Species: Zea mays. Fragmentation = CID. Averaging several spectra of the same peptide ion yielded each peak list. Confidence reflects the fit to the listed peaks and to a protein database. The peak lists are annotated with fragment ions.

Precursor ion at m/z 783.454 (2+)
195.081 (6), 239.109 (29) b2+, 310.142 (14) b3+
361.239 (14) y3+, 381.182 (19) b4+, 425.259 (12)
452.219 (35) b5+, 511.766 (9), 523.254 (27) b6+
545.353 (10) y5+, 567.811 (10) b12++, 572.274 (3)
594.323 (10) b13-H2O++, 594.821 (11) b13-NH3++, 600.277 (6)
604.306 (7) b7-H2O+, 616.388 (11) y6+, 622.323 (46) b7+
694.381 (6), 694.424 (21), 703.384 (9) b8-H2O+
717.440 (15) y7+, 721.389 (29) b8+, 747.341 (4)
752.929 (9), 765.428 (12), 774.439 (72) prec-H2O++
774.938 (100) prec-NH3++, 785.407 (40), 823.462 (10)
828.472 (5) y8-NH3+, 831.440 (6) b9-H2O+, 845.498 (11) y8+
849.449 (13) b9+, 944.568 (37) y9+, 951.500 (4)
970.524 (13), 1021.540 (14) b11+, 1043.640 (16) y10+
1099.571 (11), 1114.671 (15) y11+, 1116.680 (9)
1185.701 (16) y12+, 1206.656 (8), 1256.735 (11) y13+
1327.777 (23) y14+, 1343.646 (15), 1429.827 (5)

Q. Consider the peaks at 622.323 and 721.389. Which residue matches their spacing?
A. A difference of 99.066 is observed; it matches valine (V), residue mass 99.068.

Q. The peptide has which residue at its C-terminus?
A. Lysine, i.e. K.

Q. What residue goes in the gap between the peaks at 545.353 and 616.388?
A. Here the gap is 71.035, a match for alanine (A) with its residue mass of 71.037.

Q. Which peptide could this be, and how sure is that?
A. HTAAAAVVQTALATLK
Estimated confidence: very high

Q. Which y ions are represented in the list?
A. y3, y5, y6, y7, y8, y9, y10, y11, y12, y13 and y14.

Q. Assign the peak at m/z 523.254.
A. The ion b6+ gives the peak at m/z 523.254; it corresponds to the first 6 residues (HTAAAA), charge 1+.

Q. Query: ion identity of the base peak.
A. The identity of the m/z 774.938 peak is prec-NH3++: the whole peptide after loss of ammonia.

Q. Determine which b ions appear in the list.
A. b2, b3, b4, b5, b6, b7, b8, b9, b11 and b12.